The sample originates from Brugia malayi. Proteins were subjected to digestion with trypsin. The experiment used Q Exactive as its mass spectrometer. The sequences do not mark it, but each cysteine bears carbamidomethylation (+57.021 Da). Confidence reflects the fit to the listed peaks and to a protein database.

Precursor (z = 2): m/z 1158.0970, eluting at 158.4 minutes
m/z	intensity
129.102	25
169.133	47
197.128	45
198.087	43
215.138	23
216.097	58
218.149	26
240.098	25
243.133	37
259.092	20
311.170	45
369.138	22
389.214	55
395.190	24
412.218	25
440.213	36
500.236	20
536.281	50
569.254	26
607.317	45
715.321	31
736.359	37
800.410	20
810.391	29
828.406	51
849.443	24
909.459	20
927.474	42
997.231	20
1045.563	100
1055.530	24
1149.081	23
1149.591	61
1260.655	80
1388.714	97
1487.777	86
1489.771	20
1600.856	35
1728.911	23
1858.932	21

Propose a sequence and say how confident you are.
GGTLEEQIVQTNPVLEAFGNAK
Posterior probability: 99%
Not ruled out: none close

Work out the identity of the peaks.
129.102 y1-H2O, 169.133 internal PV-CO, 197.128 internal PV, 198.087 b3-H2O, 215.138 internal TL, 216.097 b3, 218.149 y2, 243.133 internal LE, 259.092 internal EE, 311.170 b4-H2O, 389.214 y4, 412.218 internal TNPV, 440.213 b5-H2O, 500.236 internal LEEQ, 536.281 y5, 569.254 b6-H2O, 607.317 y6, 715.321 b7, 736.359 y7, 800.410 a8, 810.391 b8-H2O, 828.406 b8, 849.443 y8, 909.459 b9-H2O, 927.474 b9, 1045.563 y10, 1055.530 b10, 1149.081 precursor-H2O++, 1149.591 precursor-NH3++, 1260.655 y12, 1388.714 y13, 1487.777 y14, 1600.856 y15, 1728.911 y16

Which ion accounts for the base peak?
mz=1045.563; ion=y10; description=the last 10 residues (PVLEAFGNAK), charge 1+

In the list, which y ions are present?
y2, y4, y5, y6, y7, y8, y10, y12, y13, y14, y15 and y16.

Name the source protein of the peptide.
BMA-MYO-3 (Bma-myo-3, A0A1P6BIP7), residues 217 to 238.